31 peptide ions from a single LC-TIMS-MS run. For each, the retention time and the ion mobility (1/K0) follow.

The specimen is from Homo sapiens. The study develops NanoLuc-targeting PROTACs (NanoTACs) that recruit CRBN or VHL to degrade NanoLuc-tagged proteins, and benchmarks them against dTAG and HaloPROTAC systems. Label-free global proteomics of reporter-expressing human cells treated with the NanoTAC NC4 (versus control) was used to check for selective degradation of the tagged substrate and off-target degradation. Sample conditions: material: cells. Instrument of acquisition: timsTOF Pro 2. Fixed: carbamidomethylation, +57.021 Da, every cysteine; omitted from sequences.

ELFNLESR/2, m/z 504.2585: 68.2 min, 1/K0 0.821
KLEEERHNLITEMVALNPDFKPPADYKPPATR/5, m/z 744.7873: 91.5 min, 1/K0 0.976
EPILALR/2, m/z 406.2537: 62.2 min, 1/K0 0.752
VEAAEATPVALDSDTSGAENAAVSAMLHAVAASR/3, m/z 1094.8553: 107.2 min, 1/K0 1.213
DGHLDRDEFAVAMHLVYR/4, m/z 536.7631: 89.6 min, 1/K0 0.822
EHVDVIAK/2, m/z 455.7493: 15.1 min, 1/K0 0.796
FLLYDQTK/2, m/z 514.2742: 65.3 min, 1/K0 0.843
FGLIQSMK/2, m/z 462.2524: 65.8 min, 1/K0 0.817
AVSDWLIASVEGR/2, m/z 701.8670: 99.5 min, 1/K0 0.958
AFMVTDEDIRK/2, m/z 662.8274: 55.1 min, 1/K0 0.943
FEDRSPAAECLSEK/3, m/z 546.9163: 45.9 min, 1/K0 0.779
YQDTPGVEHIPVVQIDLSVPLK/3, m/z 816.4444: 100.1 min, 1/K0 0.944
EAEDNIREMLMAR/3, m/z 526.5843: 77.3 min, 1/K0 0.805
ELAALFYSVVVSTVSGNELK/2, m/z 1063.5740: 117.2 min, 1/K0 1.189
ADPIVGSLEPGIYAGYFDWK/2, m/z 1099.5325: 109.2 min, 1/K0 1.204
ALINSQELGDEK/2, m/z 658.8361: 56.7 min, 1/K0 0.931
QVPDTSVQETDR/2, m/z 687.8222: 40.5 min, 1/K0 0.925
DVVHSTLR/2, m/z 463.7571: 36.9 min, 1/K0 0.804
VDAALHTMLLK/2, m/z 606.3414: 64.4 min, 1/K0 0.931
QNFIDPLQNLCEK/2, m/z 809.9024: 90.7 min, 1/K0 1.037
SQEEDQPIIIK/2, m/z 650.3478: 53.3 min, 1/K0 0.927
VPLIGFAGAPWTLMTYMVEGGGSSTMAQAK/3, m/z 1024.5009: 118.5 min, 1/K0 1.173
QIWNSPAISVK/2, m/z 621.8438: 72.8 min, 1/K0 0.926
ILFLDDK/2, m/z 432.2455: 78.6 min, 1/K0 0.770
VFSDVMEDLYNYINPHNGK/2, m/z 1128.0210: 107.8 min, 1/K0 1.283
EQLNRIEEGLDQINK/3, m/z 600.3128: 70.6 min, 1/K0 0.805
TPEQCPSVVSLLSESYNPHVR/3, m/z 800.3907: 90.2 min, 1/K0 1.020
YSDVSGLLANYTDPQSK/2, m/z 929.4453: 88.1 min, 1/K0 1.104
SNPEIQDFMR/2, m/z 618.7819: 71.3 min, 1/K0 0.890
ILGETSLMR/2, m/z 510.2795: 62.8 min, 1/K0 0.838
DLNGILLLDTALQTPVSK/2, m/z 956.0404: 111.0 min, 1/K0 1.160